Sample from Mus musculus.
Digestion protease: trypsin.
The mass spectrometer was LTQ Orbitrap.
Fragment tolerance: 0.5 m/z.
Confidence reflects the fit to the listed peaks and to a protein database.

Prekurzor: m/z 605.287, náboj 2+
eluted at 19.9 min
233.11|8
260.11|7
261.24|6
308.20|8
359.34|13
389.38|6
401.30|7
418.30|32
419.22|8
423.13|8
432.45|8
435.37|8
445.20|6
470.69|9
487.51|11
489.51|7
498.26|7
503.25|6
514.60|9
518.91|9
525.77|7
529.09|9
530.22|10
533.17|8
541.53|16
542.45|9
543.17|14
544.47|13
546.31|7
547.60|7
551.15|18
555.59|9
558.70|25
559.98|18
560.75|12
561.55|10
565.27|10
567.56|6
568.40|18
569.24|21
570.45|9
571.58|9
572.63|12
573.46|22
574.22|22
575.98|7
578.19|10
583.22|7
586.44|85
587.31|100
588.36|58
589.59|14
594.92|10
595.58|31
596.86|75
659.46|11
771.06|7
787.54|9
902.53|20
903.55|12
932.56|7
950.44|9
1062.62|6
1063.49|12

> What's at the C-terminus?
Residue: lysine (K).

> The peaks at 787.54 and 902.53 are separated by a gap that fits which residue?
The two peaks differ by 114.99; this matches aspartate (D), residue mass 115.03.

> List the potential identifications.
M(ox)C(cam)DQTAQVLK
Probability correct: 99%
Lower-ranked matches: -

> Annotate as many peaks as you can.
y2 = 260.11; b2 = 308.20; y3 = 359.34; b3 = 423.13; y4 = 487.51; b4-H2O = 533.17; b4 = 551.15; y6 = 659.46; y7 = 787.54; y8 = 902.53; y8 isotope = 903.55; b8 = 950.44; y9 = 1062.62; b9 = 1063.49